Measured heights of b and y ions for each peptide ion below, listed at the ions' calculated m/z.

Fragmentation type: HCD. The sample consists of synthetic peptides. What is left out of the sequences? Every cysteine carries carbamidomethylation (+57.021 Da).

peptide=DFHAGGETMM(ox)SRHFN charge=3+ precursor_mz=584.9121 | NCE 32
<peaks>
> 133.061 | 37 [y1]
> 263.103 | 19 [b2]
> 280.129 | 28 [y2]
> 330.664 | 2 [y5(2+)]
> 400.162 | 100 [b3]
> 404.182 | 4 [y6(2+)]
> 408.170 | 2 [b8(2+)]
> 417.188 | 11 [y3]
> 469.702 | 5 [y7(2+)]
> 471.199 | 33 [b4]
> 520.226 | 12 [y8(2+)]
> 528.220 | 7 [b5]
> 573.289 | 7 [y4]
> 613.258 | 5 [y10(2+)]
> 641.769 | 36 [y11(2+)]
> 660.321 | 28 [y5]
> 668.774 | 30 [b12(2+)]
> 677.287 | 57 [y12(2+)]
> 714.284 | 24 [b7]
> 737.304 | 29 [b13(2+)]
> 745.817 | 12 [y13(2+)]
> 807.357 | 18 [y6]
> 815.332 | 16 [b8]
> 938.397 | 8 [y7]
> 946.372 | 5 [b9]
> 1039.445 | 4 [y8]
</peaks>

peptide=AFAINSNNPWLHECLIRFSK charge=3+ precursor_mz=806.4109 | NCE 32
<peaks>
> 147.113 | 4 [y1]
> 219.113 | 100 [b2]
> 290.150 | 96 [b3]
> 381.213 | 4 [y3]
> 403.234 | 6 [b4]
> 537.314 | 12 [y4]
> 595.311 | 7 [y9(2+)]
> 650.398 | 4 [y5]
> 651.853 | 3 [y10(2+)]
> 744.893 | 2 [y11(2+)]
> 763.482 | 2 [y6]
> 793.419 | 47 [y12(2+)]
> 850.440 | 16 [y13(2+)]
> 907.462 | 17 [y14(2+)]
> 923.513 | 12 [y7]
> 950.978 | 38 [y15(2+)]
> 1007.999 | 94 [y16(2+)]
> 1052.556 | 13 [y8]
> 1064.542 | 25 [y17(2+)]
> 1092.544 | 8 [b18(2+)]
> 1100.060 | 29 [y18(2+)]
> 1189.615 | 29 [y9]
> 1302.699 | 9 [y10]
> 1585.831 | 6 [y12]
</peaks>

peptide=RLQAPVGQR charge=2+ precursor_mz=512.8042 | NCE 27
<peaks>
> 175.119 | 100 [y1]
> 270.192 | 13 [b2]
> 398.251 | 22 [b3]
> 469.288 | 43 [b4]
> 556.320 | 12 [y5]
> 627.357 | 11 [y6]
> 665.409 | 58 [b6]
> 722.431 | 45 [b7]
> 755.416 | 22 [y7]
> 850.489 | 67 [b8]
> 868.500 | 47 [y8]
</peaks>